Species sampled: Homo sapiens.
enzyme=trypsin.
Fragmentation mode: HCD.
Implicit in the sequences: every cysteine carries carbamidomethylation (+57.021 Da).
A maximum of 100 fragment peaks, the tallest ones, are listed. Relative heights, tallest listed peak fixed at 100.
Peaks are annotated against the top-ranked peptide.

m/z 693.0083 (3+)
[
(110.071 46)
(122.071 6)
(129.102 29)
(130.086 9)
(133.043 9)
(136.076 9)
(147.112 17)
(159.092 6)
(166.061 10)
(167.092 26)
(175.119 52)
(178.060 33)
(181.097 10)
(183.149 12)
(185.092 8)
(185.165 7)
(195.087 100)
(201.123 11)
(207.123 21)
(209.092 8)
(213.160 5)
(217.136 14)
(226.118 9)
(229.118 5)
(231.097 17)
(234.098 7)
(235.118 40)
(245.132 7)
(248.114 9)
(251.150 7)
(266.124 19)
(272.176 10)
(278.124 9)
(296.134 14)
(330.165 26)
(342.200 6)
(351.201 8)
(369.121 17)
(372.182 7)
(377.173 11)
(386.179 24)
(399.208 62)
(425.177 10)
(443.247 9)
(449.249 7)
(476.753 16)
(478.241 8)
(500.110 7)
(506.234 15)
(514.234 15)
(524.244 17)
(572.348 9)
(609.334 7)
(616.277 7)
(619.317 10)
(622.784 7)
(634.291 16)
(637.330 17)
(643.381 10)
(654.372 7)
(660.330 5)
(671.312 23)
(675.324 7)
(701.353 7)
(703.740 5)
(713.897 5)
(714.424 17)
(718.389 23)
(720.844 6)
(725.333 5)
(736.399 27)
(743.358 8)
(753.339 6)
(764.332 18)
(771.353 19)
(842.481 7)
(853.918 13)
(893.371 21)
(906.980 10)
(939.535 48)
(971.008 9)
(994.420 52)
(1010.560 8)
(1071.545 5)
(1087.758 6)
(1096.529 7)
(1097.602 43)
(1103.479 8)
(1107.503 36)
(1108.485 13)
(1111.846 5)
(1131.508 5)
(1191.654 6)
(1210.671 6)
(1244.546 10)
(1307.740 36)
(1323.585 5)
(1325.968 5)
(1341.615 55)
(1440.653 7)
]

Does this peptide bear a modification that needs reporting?
Yes, modified as follows: deamidation on N15.

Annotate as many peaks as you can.
y1 +R = 175.119, y3 +SH = 399.208, y4 +N[Deamidated] = 514.234, y6 +SY = 764.332, y7 +E = 893.371, y8 +T = 994.420, y9 +L = 1107.503, y10^2 +H = 622.784, y11 +P = 1341.615, y11^2 = 671.312, y12^2 +V = 720.844, b2 +GH = 195.087, b3 +T = 296.134, b4 +E = 425.177, b5 +V = 524.244, b6 +I = 637.330, b7 +V = 736.399, b3-H2O = 278.124, b5-H2O = 506.234, b6-H2O = 619.317, b7-H2O = 718.389, b9-H2O^2 = 476.753, a2 = 167.092, a6 = 609.334, int VI-CO = 185.165, int EV-CO = 201.123, int PH-CO = 207.123, int VI = 213.160, int EV = 229.118, int TE = 231.097, int PH = 235.118, int HL = 251.150, int TEV = 330.165, int EVI = 342.200, int TEVI = 443.247, int PHLT = 449.249, H immonium = 110.071, Y immonium = 136.076

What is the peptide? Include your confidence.
GHTEVIVPHLTESYN[Deamidated]SHR
Posterior probability: 99%
Not ruled out: -

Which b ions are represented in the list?
b2, b3, b4, b5, b6 and b7.

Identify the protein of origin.
Ubiquitin-like modifier-activating enzyme 6 (UBA6, A0AVT1), residues 598 to 615.

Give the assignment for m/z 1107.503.
m/z 1107.503 = y9; the last 9 residues (LTESYNSHR), charge 1+.

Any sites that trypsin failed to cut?
No missed sites.